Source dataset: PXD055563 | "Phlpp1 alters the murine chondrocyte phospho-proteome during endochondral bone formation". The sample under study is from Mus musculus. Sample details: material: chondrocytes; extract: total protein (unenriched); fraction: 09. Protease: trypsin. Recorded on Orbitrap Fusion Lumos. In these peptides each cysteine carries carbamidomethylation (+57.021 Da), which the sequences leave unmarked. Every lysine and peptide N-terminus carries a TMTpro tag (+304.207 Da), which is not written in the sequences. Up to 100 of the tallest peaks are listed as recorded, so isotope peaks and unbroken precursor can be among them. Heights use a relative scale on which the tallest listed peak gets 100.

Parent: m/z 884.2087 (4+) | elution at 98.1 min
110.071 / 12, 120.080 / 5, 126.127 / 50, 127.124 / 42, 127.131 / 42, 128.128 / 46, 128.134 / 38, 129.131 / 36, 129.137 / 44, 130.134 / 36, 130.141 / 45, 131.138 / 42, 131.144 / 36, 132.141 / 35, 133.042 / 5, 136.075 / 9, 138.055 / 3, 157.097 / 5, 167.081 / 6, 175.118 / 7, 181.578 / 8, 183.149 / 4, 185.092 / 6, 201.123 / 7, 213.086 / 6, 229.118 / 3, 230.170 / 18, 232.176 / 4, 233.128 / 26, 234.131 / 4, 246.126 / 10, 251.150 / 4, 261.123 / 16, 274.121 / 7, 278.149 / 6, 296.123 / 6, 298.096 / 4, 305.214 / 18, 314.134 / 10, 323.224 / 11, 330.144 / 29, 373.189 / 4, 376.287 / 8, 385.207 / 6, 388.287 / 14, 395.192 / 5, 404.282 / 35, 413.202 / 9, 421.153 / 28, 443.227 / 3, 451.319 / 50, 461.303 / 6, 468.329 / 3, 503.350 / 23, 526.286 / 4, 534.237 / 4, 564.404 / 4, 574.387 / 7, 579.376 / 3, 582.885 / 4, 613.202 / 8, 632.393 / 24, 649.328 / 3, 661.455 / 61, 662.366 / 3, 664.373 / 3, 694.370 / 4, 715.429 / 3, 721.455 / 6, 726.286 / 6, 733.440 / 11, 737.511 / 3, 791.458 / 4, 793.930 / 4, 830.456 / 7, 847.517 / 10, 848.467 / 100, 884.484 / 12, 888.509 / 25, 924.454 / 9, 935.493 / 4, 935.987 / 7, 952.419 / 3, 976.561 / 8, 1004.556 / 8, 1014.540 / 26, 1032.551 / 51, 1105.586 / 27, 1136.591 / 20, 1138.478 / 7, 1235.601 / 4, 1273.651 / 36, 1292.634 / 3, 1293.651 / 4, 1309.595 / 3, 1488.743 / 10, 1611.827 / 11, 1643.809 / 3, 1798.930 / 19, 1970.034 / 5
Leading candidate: VVETDPSPYCIVAPDTVIHCEGEPIK
Chance of being right: 99%
Other candidates: -
Molecular formula: C144[13C]14H251N33[15N]4O49S2 | Calculated mass: 3532.8079 Da | Precursor mass error: -0.6 ppm | Protein: Transitional endoplasmic reticulum ATPase (Vcp, Q01853) | Residues: 165-190 | Protein's organism: Mus musculus | Order taken from the database: P6-S7, P8-V12, P14-D15, T16-I18, G22-E23
Fragment annotation: imm H 110.071; reporter 126.127; reporter 127.124; reporter 127.131; reporter 128.128; reporter 128.134; reporter 129.131; reporter 129.137; reporter 130.134; reporter 130.141; reporter 131.138; reporter 131.144; reporter 132.141; imm C(cam) 133.042; imm Y 136.075; int PS-CO 157.097; int PS-H2O 167.081; int PS 185.092; int TV 201.123; int DP 213.086; int VE 229.118; int PY-CO 233.128; int PY-CO M+1 234.131; int CI-CO 246.126; int IH 251.150; int PY 261.123; int CI 274.121; int TDP-H2O 296.123; int HC 298.096; cleaved tag 305.214; int TDP 314.134; int CIV 373.189; a1 376.287; b1 404.282; int PDTV 413.202; int PYC 421.153; y1 451.319; b2 503.350; int PDTVI 526.286; int PYCI 534.237; y2 564.404; b3 632.393; y3 661.455; b4-H2O 715.429; b4 733.440; y11++ 793.930; b5-H2O 830.456; y5 847.517; b5 848.467; y14++ 935.493; y14++ M+1 935.987; y6 976.561; a7 1004.556; b7-H2O 1014.540; b7 1032.551; y7 1136.591; y8 1273.651; y13 1798.930